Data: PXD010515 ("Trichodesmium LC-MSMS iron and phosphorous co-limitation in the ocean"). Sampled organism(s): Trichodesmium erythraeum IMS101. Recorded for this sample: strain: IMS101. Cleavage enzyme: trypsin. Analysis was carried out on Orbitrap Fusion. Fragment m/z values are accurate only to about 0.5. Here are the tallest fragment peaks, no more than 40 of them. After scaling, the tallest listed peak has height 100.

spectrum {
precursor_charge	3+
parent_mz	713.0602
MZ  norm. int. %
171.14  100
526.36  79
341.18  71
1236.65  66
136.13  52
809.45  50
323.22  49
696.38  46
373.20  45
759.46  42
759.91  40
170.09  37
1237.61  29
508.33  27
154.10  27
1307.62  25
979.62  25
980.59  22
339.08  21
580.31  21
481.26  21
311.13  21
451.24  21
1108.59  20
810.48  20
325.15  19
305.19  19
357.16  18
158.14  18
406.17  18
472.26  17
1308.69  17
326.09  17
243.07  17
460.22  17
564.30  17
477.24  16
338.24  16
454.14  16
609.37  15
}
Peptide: YGQGVDPLAGAEAVISHLIVK, probability 99%
PTMs: none
Monoisotopic mass: 2136.1579 Da
Explained intensity: 46%
Bonds covered: 10 of 20
From protein: DUF3326 domain-containing protein (Tery_2924, Q110I4)
Protein positions: 189-209
Fragment ions: immonium Y (136.13) | y5(2+) (305.19) | y3-H2O (341.18) | b4 (406.17) | b9(2+) (451.24) | y4 (472.26) | a5 (477.24) | y5 (609.37) | y6 (696.38) | y15(2+) (759.46) | y7 (809.45) | y7 M+1 (810.48) | y9 (979.62) | y10 (1108.59) | y12 (1236.65) | y12 M+1 (1237.61) | y13 (1307.62) | y13 M+1 (1308.69)